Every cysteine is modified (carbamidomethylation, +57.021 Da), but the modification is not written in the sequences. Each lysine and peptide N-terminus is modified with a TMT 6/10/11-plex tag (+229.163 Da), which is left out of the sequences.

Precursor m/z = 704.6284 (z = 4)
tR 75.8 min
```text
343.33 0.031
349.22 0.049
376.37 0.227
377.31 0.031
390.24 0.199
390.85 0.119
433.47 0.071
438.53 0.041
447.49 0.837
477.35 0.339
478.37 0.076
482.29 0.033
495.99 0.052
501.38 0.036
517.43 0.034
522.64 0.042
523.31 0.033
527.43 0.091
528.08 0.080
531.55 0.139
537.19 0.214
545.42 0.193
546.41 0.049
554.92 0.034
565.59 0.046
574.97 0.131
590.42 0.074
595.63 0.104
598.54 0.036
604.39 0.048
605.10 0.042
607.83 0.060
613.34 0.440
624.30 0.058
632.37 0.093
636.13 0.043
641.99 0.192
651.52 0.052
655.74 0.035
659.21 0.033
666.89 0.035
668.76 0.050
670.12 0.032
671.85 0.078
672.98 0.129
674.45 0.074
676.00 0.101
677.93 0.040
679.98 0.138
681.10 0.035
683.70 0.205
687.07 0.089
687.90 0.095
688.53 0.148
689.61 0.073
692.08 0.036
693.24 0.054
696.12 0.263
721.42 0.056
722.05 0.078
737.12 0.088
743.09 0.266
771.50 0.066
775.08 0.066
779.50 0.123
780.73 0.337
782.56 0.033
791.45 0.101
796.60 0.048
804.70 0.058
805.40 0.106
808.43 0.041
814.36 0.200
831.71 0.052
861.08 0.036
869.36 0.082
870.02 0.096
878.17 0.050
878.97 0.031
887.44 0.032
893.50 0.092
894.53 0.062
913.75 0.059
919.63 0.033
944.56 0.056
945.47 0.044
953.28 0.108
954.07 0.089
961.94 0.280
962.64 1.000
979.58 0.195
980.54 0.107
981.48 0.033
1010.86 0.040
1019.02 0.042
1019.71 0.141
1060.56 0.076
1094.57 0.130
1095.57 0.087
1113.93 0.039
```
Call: ITTPHNPAQGQPHLN(+0.98)GMSNITK
Estimated confidence: fairly confident, 90%
Could also be: none in contention
Elemental formula: C116[13C]8H201N33[15N]2O37S
Calculated monoisotopic mass: 2814.4852 Da
Precursor error: -0.3 ppm
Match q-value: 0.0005
Source protein: Poly(A) polymerase gamma (PAPOLG, Q9BWT3)
Order not fixed by the main ion series: P4-H5, P7-A8, Q9-Q11, H13-L14, S18-N19
What each peak is: 376.37 [y1], 477.35 [y2], 590.42 [y3], 791.45 [y5], 979.58 [y7], 1094.57 [y8], 672.98 [y10^2+], 721.42 [y11^2+], 961.94 [y16^2+], 641.99 [y16^3+], 1019.02 [y17^2+], 343.33 [b1], 545.42 [b3], 779.50 [b5], 390.24 [b5^2+], 893.50 [b6], 447.49 [b6^2+], 531.55 [b8^2+], 687.90 [b11^2+], 574.97 [b14^3+], 613.34 [b15^3+], 632.37 [b16^3+], 676.00 [b17^3+], 780.73 [b20^3+], 527.43 [b3-H2O], 517.43 [a3], 814.36 [y13^2+ or b21^3+], 377.31 [y1 isotope], 478.37 [y2 isotope], 546.41 [b3 isotope], 894.53 [b6 isotope], 980.54 [y7 isotope], 1095.57 [y8 isotope]

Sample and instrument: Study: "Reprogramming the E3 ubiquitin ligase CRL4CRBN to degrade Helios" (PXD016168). Material from Homo sapiens was analysed. The sample: run type: fraction series; strain: Jurkat; material: cells; health: T-cell acute lymphoblastic leukemia cell line; time: 4 hours; tmt channels: vehicle (DMSO) x3, ALV1 1 µM, ALV2 1 µM; fraction: 7. Proteins were proteolysed with trypsin. Spectra were recorded on Orbitrap Fusion Lumos using CID fragmentation. Fragment tolerance: 0.5 m/z.